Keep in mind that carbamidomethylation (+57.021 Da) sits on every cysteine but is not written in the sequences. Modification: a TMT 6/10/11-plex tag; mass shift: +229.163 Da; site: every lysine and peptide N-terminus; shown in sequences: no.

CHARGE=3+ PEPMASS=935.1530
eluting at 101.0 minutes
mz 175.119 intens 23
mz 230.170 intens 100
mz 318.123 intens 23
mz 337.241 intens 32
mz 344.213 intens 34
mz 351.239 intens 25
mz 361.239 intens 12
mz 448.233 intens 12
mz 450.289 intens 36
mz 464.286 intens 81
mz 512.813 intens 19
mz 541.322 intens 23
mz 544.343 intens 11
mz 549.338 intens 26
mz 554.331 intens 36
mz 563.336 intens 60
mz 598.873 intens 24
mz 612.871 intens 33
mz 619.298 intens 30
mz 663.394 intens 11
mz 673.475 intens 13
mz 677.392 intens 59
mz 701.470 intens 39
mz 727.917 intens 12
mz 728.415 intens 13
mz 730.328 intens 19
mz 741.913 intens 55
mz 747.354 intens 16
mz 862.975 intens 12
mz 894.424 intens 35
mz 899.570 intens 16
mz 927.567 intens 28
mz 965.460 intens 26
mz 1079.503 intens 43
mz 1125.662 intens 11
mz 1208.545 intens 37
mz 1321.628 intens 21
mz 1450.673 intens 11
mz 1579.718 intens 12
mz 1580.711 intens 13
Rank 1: NKPEPTVEEIENAFQGNLCR (99%)
Formula: C115[13C]8H197N31[15N]2O39S
Calculated mass: 2802.4376 Da
Matched intensity: 82%
Organism: Mus musculus
Order not fixed by the main ion series: P3-E4, G16-N17, L18-C19
Matched peaks: 230.170 is tag ion, 464.286 is b4^2+, 563.336 is b6^2+, 677.392 is b8^2+, 741.913 is b9^2+, 1079.503 is y9, 701.470 is b2, 1208.545 is y10, 554.331 is b6-H2O^2+, 894.424 is y7, 344.213 is b1, 612.871 is b7^2+, 619.298 is y5, 927.567 is b4, 965.460 is y8, 351.239 is b2^2+, 318.123 is y2-NH3, 175.119 is y1, 1321.628 is y11, 512.813 is b5^2+, 730.328 is y6-NH3, 747.354 is y6, 899.570 is a4, 673.475 is a2, 1580.711 is y13 isotope, 448.233 is y3, 1579.718 is y13, 862.975 is b11^2+, 1450.673 is y12, 1125.662 is b6

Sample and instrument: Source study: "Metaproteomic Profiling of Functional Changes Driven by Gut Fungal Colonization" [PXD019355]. The analysed material came from Mus musculus. Sample details: material: jejunal tissue. Proteins were digested with trypsin. The instrument in this experiment was Orbitrap Fusion Lumos; ions were fragmented by HCD.